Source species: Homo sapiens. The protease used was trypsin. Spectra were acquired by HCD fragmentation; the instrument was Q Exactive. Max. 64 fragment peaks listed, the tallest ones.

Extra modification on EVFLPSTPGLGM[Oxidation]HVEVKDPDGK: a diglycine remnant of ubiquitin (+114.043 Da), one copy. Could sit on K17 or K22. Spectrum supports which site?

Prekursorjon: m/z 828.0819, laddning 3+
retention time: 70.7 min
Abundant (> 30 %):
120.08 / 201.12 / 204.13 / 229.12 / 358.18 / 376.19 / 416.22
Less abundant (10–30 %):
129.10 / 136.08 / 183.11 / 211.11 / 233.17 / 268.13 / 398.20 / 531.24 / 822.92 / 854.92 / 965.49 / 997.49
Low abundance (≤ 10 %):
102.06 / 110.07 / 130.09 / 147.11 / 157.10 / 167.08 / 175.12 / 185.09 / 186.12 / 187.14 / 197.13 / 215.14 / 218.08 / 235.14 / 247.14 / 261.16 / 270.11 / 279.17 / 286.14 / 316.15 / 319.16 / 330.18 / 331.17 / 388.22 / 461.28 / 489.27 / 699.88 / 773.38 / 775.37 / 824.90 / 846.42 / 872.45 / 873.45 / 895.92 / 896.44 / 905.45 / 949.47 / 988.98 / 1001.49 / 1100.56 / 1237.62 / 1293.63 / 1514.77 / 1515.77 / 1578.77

Modified at K17: EVFLPSTPGLGM[Oxidation]HVEVK[GG]DPDGK. Supporting ion data: y2 at 204.13, y4 at 416.22 and y5 at 531.24. Fit: K17, not K22.

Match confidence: high
Peaks accounted for:
- 147.11: y1
- 204.13: y2
- 319.16: y3
- 416.22: y4
- 531.24: y5
- 773.38: y6
- 872.45: y7
- 1001.49: y8
- 1100.56: y9
- 1237.62: y10
- 854.92: y15++
- 905.45: y16++
- 997.49: y18++
- 229.12: b2
- 376.19: b3
- 489.27: b4
- 129.10: y1-H2O
- 130.09: y1-NH3
- 186.12: y2-H2O
- 398.20: y4-H2O
- 822.92: y15-CH4SO++
- 896.44: y16-H2O++
- 965.49: y18-CH4SO++
- 988.98: y18-NH3++
- 211.11: b2-H2O
- 358.18: b3-H2O
- 102.06: a1
- 201.12: a2
- 461.28: a4
- 157.10: PS-CO internal
- 167.08: PS-H2O internal
- 185.09: PS internal
- 233.17: FL-CO internal
- 247.14: VF internal
- 261.16: FL internal
- 268.13: PST-H2O internal
- 270.11: PDG internal
- 286.14: PST internal
- 110.07: H immonium
- 120.08: F immonium
- 873.45: y7 M+1